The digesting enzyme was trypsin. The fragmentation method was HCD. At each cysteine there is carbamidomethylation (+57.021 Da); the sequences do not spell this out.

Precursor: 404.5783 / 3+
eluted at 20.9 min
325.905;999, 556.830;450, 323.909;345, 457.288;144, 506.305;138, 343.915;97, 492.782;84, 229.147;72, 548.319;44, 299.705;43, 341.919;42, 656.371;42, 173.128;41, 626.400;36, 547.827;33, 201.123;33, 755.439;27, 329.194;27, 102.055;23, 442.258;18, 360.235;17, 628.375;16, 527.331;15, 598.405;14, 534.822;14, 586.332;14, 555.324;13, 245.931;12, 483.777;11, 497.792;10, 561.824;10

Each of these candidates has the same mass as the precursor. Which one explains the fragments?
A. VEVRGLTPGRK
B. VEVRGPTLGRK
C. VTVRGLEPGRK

C, peptide VTVRGLEPGRK. Match counts for b and y ions: 5 for A, 2 for B and 9 for C.

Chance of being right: 0.99
Ions assigned: 102.06 = imm. E | 173.13 = a2 | 201.12 = b2 | 229.15 = y4^2+ | 360.24 = y3 | 457.29 = y4 | 497.79 = y9-NH3^2+ | 506.31 = y9^2+ | 547.83 = y10-H2O^2+ | 548.32 = y10-NH3^2+ | 556.83 = y10^2+ | 586.33 = y5 | 598.41 = a6 | 626.40 = b6 | 755.44 = b7